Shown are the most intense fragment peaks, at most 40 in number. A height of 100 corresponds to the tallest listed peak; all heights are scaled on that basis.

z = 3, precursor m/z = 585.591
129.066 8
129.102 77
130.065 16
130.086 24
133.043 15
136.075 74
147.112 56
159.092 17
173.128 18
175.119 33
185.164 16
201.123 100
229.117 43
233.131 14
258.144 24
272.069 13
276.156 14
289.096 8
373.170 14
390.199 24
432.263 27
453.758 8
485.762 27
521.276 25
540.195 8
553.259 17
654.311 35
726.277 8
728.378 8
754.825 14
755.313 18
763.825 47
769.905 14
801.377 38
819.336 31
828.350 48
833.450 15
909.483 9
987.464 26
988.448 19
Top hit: VEC[Carbamidomethyl]QNHWFTYNEK
ID confidence: near certain, 99%
Chemical formula: C78H107N21O24S; Calculated monoisotopic mass: 1753.7519 Da; Bond coverage: 9 of 12; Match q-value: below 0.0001; Taxon: Nasonia vitripennis; Neutral mass: 1753.751 Da
Annotation: 147.11 [y1], 276.16 [y2], 390.20 [y3], 553.26 [y4], 654.31 [y5], 801.38 [y6], 987.46 [y7], 763.83 [y11++], 828.35 [y12++], 229.12 [b2], 129.10 [y1-H2O], 130.09 [y1-NH3], 258.14 [y2-H2O], 373.17 [y3-NH3], 754.83 [y11-H2O++], 755.31 [y11-NH3++], 819.34 [y12-H2O++], 201.12 [a2], 289.10 [int. C[Carbamidomethyl]Q], 540.20 [int. C[Carbamidomethyl]QNH], 133.04 [immonium C(cam)], 136.08 [immonium Y], 159.09 [immonium W]

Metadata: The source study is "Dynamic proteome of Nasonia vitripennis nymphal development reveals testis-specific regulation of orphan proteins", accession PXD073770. The sample comes from Nasonia vitripennis. For digestion, trypsin was used. Recorded on Q Exactive HF.